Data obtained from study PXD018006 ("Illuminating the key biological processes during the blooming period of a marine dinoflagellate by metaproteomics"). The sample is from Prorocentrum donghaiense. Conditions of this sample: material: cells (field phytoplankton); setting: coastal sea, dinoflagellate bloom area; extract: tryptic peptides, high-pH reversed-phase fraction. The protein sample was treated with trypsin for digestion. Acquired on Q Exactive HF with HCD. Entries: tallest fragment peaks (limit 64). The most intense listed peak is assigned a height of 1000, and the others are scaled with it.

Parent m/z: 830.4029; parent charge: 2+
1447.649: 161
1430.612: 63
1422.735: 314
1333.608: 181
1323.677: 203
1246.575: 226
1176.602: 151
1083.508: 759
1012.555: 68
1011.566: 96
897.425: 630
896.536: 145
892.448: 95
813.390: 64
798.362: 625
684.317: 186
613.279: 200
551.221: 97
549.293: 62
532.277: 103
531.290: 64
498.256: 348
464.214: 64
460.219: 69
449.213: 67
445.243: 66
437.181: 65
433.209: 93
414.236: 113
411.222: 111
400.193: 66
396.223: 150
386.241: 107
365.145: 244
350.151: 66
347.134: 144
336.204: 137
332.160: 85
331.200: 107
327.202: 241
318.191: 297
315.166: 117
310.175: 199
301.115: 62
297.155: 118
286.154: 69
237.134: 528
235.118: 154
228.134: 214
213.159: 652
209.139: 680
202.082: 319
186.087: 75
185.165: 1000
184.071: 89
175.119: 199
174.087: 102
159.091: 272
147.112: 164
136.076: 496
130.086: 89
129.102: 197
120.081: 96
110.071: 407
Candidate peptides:
- VLNSYWVNADSTYK	99%
Modified residues: none
Chemical formula: C76H110N18O24
Mass error: -1.7 ppm
Matched intensity: 67%
Backbone bonds with an ion: 12 of 13
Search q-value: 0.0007
From protein: Ribosomal protein L15 (PMIC02512_LOCUS3184, A0A7S2X6H2)
Precursor neutral mass: 1658.791 Da
Fragment annotation: 129.102 = y(1)-H2O, 130.086 = y(1)-NH3, 136.076 = Y immonium, 147.112 = y(1), 159.091 = W immonium, 174.087 = internal NS-CO, 184.071 = internal NS-H2O, 185.165 = a(2), 186.087 = internal NA, 202.082 = internal NS, 213.159 = b(2), 228.134 = internal LN, 286.154 = internal WV, 297.155 = internal LNS-H2O, 301.115 = internal NAD, 310.175 = y(2), 315.166 = internal LNS, 327.202 = b(3), 347.134 = internal NSY-H2O, 350.151 = internal YW, 365.145 = internal NSY, 386.241 = a(4), 396.223 = b(4)-H2O, 411.222 = y(3), 414.236 = b(4), 437.181 = internal SYW, 449.213 = y(8)^2+, 498.256 = y(4), 551.221 = internal NSYW, 613.279 = y(5), 684.317 = y(6), 798.362 = y(7), 897.425 = y(8), 1083.508 = y(9), 1246.575 = y(10), 1333.608 = y(11), 1430.612 = y(12)-NH3, 1447.649 = y(12)